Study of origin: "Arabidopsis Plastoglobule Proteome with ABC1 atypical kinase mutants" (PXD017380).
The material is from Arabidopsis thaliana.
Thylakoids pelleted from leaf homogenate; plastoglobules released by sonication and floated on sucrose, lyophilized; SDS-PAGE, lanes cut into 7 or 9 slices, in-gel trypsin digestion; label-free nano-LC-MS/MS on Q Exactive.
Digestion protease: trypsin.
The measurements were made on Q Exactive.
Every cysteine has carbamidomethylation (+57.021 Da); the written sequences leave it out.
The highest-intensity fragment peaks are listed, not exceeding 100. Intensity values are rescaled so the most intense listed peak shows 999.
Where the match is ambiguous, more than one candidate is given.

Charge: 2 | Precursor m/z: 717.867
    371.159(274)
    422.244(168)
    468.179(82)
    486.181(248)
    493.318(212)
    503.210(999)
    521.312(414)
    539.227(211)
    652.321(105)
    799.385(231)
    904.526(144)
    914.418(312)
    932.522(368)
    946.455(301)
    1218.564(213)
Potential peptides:
1) VGGPPLPSGGLPGTDN, possible, 60%
Interpreted peaks: 371.159 (internal PGTD) | 486.181 (y5-NH3) | 503.210 (y5) | 521.312 (b6) | 904.526 (a11) | 914.418 (y10) | 932.522 (b11)